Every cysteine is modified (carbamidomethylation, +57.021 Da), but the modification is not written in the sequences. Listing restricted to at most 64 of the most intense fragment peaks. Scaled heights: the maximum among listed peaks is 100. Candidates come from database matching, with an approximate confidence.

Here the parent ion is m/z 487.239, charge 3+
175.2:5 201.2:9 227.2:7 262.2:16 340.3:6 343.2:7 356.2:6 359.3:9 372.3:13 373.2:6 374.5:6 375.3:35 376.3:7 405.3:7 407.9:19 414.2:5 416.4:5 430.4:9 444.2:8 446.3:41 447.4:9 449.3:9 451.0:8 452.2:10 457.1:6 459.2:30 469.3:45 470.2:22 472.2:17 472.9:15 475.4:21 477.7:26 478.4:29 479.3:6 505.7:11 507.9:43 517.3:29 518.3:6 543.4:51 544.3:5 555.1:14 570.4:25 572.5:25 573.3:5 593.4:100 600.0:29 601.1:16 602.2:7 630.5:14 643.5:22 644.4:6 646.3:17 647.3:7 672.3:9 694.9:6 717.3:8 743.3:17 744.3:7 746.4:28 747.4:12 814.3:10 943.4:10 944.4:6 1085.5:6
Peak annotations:
y1 175.2
y2 262.2
y3 375.3
y4 446.3
y5 517.3
y6 646.3
y7 717.3
y7^2+ 359.3
y9^2+ 430.4
y13^2+ 630.5
y14^2+ 694.9
b2 201.2
b5 472.2
b7 672.3
b8 743.3
b8^2+ 372.3
b9 814.3
b9^2+ 407.9
b10 943.4
b11^2+ 507.9
b12 1085.5
b12^2+ 543.4
b13^2+ 600.0
b14^2+ 643.5
a5 444.2
y3 isotope 376.3
y4 isotope 447.4
y5 isotope 518.3
y6 isotope 647.3
b8 isotope 744.3
b10 isotope 944.4
Putative peptide: AEAEAEAAAEAAISR
Assignment confidence: very strong, 99%
Mods: none
Bonds covered: 12 of 14
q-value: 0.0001
Protein: Uncharacterized protein (CHLRE_03g191150v5, A8IRX8)
Neutral mass: 1458.695 Da
Stretches of unproven order: A3-A5

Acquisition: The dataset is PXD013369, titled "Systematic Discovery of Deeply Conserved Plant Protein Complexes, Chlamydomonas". The sample derives from Chlamydomonas reinhardtii. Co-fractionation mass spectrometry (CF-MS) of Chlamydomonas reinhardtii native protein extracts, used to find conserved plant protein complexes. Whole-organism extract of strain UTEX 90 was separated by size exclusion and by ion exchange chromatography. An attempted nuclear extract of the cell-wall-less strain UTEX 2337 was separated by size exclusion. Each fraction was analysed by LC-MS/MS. Sample conditions: run type: fraction series; material: whole cells; fraction: 50. Digestion was done with trypsin. Fragmentation was carried out by CID. Fragment tolerance: 0.5 m/z.